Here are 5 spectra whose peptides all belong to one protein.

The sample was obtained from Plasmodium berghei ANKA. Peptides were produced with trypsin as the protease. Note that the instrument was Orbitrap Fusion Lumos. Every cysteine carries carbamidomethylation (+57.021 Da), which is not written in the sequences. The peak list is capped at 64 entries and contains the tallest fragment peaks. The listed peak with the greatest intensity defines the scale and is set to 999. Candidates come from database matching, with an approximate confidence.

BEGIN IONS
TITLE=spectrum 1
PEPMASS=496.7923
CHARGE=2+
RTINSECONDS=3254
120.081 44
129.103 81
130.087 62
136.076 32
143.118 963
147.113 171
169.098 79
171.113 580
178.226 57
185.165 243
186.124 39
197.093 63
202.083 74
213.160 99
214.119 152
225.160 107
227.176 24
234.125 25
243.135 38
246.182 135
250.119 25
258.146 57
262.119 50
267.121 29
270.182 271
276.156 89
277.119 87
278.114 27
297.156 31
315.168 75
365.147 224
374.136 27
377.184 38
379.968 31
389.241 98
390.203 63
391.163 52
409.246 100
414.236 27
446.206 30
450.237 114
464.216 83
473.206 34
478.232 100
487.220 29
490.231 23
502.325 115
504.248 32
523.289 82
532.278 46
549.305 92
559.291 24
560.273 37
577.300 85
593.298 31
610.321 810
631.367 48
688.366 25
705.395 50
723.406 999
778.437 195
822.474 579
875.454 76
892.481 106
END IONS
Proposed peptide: GLVLSNYVK
Confidence: very high, 99%
Not ruled out: -
Peak annotations: 147.113 y1; 246.182 y2; 409.246 y3; 523.289 y4; 610.321 y5; 723.406 y6; 822.474 y7; 171.113 b2; 270.182 b3; 129.103 y1-18; 130.087 y1-17; 593.298 y5-17; 705.395 y6-18; 143.118 a2; 185.165 LV-28 internal; 202.083 SN internal; 213.160 LV internal; 250.119 NY-28 internal; 278.114 NY internal; 297.156 LSN-18 internal; 315.168 LSN internal; 365.147 SNY internal; 377.184 NYV internal; 414.236 VLSN internal; 464.216 SNYV internal; 478.232 LSNY internal; 136.076 imm. Y
Further peaks fit a co-eluting peptide: VNFEIIEK, 2+, precursor 496.28. Ions: 214.119 b2; 276.156 y2; 389.241 y3; 490.231 b4; 502.325 y4; 631.367 y5; 778.437 y6; 892.481 y7

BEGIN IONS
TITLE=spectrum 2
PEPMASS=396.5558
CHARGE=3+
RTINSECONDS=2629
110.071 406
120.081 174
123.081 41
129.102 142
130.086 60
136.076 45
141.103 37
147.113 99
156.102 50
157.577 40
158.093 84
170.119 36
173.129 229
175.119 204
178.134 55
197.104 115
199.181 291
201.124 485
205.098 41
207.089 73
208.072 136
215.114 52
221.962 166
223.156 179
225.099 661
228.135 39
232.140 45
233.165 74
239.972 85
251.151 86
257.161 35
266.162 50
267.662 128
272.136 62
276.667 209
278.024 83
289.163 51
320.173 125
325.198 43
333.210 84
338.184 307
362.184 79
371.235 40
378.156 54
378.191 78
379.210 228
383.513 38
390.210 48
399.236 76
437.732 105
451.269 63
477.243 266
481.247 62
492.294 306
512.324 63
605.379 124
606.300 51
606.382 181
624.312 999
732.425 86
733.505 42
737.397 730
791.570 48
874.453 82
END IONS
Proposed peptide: LISHIFSTNR
Confidence: very high, 99%
Not ruled out: -
Peak annotations: 175.119 y1; 289.163 y2; 390.210 y3; 477.243 y4; 624.312 y5; 737.397 y6; 874.453 y7; 437.732 y7^2; 481.247 y8^2; 451.269 b4; 158.093 y1-17; 272.136 y2-17; 606.300 y5-18; 199.181 a2; 320.173 ISH-18 internal; 338.184 ISH internal; 110.071 imm. H; 120.081 imm. F

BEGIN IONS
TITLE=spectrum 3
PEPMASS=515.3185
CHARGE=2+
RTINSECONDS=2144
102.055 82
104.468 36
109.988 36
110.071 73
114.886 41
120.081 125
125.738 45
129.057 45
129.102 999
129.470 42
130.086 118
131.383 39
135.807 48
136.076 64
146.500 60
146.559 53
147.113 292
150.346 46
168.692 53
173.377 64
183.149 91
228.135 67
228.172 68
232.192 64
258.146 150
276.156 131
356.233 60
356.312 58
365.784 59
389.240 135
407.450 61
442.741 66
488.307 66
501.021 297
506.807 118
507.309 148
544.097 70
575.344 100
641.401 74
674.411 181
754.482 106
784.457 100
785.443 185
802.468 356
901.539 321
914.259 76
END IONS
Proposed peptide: KVQVSVLEK
Confidence: very high, 99%
Not ruled out: -
Peak annotations: 147.113 y1; 276.156 y2; 389.240 y3; 488.307 y4; 575.344 y5; 674.411 y6; 802.468 y7; 901.539 y8; 228.172 b2; 356.233 b3; 641.401 b6; 754.482 b7; 129.102 y1-18; 130.086 y1-17; 258.146 y2-18; 784.457 y7-18; 785.443 y7-17; 506.807 parent-17^2; 228.135 VQ internal; 102.055 imm. E; 507.309 parent-17^2 isotope

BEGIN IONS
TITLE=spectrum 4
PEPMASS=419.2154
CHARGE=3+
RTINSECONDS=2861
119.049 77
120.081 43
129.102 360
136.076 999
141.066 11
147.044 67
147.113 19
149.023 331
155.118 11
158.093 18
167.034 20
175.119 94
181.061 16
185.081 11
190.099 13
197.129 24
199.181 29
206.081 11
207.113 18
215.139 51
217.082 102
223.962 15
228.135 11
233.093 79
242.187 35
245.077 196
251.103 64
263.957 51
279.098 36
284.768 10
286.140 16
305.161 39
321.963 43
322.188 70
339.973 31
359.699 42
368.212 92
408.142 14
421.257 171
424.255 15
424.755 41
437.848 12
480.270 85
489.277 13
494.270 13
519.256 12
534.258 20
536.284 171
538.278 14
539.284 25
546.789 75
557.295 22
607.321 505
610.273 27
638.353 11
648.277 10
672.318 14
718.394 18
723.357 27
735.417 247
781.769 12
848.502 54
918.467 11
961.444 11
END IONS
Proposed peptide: YDELKADVFR
Confidence: very high, 99%
Not ruled out: -
Peak annotations: 175.119 y1; 322.188 y2; 421.257 y3; 536.284 y4; 607.321 y5; 735.417 y6; 368.212 y6^2; 848.502 y7; 424.755 y7^2; 489.277 y8^2; 546.789 y9^2; 279.098 b2; 408.142 b3; 158.093 y1-17; 305.161 y2-17; 519.256 y4-17; 718.394 y6-17; 359.699 y6-17^2; 480.270 y8-18^2; 538.278 y9-17^2; 251.103 a2; 217.082 DE-28 internal; 242.187 LK internal; 245.077 DE internal; 286.140 ADV internal; 120.081 imm. F; 136.076 imm. Y

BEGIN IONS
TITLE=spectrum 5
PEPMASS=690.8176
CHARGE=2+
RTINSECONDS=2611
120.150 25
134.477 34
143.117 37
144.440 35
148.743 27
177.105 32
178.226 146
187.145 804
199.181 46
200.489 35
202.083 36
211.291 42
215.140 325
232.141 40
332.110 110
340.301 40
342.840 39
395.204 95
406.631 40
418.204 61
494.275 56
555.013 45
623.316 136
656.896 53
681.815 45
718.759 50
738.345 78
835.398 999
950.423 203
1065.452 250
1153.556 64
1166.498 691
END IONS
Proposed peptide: TLTDDPDEVYGR
Confidence: very high, 99%
Not ruled out: -
Peak annotations: 232.141 y2; 395.204 y3; 494.275 y4; 623.316 y5; 738.345 y6; 835.398 y7; 418.204 y7^2; 950.423 y8; 1065.452 y9; 1166.498 y10; 215.140 b2; 187.145 a2; 681.815 parent-18^2; 332.110 TDD internal

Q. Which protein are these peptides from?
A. Osmiophilic body protein G377 (PBANKA_1463000, A0A509B231).